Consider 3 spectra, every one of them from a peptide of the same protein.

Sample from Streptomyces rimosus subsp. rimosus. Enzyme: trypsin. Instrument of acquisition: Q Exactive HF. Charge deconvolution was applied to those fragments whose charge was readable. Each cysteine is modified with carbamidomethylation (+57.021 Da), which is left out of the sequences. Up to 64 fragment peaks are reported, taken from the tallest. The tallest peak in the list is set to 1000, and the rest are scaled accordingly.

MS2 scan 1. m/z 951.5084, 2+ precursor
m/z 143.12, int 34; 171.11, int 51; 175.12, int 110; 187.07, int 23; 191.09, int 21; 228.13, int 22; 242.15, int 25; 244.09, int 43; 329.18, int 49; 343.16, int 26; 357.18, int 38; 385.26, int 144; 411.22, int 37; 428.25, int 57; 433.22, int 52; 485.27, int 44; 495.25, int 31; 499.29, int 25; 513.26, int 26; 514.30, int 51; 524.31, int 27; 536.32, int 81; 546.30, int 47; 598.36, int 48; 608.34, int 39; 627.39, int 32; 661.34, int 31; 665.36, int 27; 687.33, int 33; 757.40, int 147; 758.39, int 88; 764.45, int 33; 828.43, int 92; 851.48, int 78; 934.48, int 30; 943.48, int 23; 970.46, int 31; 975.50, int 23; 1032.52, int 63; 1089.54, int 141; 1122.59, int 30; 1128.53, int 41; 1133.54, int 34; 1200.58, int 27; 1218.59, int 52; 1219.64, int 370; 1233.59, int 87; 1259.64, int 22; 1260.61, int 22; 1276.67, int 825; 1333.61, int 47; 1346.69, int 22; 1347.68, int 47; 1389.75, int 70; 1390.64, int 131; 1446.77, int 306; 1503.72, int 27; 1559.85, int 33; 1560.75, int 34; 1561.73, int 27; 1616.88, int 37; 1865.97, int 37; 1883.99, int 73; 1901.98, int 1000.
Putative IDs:
- VGEGLGIGPGDVSHLEPLR [very strong, 99%]
Matched peaks:
mz,ion
143.12,internal-GL-28
171.11,internal-GL
175.12,y1
187.07,internal-GE
228.13,internal-GLG
244.09,internal-GEG
343.16,b4
357.18,internal-GEGL
385.26,y3
513.26,b6
514.30,y4
608.34,b7-18
627.39,y5
665.36,b8-18
764.45,y6
851.48,y7
934.48,b11-18
1122.59,y10
1219.64,y11
1259.64,y12-17
1276.67,y12
1389.75,y13
1446.77,y14
1559.85,y15
1616.88,y16

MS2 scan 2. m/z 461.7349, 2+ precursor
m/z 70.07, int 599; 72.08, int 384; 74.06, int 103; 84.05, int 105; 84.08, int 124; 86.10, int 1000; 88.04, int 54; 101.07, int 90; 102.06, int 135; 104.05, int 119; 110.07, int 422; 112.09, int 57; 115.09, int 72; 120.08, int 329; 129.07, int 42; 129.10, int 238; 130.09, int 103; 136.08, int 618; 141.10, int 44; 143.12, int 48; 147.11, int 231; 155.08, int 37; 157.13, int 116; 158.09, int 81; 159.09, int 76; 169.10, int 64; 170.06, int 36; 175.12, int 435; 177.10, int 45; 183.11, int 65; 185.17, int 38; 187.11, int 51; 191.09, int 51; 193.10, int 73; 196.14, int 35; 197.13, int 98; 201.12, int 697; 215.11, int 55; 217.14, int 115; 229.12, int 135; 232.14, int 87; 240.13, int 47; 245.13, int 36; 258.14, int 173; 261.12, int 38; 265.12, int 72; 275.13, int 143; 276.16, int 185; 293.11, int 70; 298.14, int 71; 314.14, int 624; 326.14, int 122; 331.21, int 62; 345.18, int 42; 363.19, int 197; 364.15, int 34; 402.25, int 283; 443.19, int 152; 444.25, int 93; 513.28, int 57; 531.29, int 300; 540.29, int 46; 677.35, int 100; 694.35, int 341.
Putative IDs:
- DLYEAVGR [very strong, 99%]
Matched peaks:
mz,ion
72.08,imm. V
84.05,imm. E-18
86.10,imm. L/I
88.04,a1
102.06,imm. E
112.09,imm. R-17
136.08,imm. Y
158.09,y1-17
175.12,y1
201.12,a2
215.11,y2-17
229.12,b2
232.14,y2
265.12,internal-YE-28
293.11,internal-YE
331.21,y3
364.15,internal-YEA
402.25,y4
513.28,y5-18
531.29,y5
694.35,y6

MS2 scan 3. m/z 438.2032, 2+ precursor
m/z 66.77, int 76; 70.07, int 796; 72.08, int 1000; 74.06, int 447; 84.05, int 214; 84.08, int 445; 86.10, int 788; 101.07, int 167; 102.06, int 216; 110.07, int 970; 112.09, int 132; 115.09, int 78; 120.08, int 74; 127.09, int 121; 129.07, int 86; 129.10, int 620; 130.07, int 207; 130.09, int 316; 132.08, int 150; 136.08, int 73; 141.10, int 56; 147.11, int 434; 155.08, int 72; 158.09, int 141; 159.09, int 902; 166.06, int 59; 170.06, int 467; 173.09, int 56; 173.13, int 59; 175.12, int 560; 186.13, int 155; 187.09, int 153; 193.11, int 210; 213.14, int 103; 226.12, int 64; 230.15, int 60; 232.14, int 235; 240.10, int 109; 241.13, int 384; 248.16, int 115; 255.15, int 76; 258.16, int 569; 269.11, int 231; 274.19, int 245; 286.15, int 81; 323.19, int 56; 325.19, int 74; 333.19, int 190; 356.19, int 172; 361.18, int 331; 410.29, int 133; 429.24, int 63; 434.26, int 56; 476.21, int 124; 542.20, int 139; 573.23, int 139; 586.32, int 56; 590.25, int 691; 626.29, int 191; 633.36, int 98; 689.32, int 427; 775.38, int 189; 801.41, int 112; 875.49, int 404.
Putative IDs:
- WVNDEGR [very strong, 99%]
Matched peaks:
mz,ion
72.08,imm. V
84.05,imm. E-18
102.06,imm. E
112.09,imm. R-17
158.09,y1-17
159.09,imm. W
175.12,y1
232.14,y2
258.16,a2
286.15,b2
361.18,y3
476.21,y4
573.23,y5-17
590.25,y5
689.32,y6

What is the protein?
catalase (katA1, A0ABY3YXX9).

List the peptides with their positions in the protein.
WVNDEGR (218-224), DLYEAVGR (260-267), VGEGLGIGPGDVSHLEPLR (493-511).

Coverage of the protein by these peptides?
Together they cover 34 out of 552 residues (6%).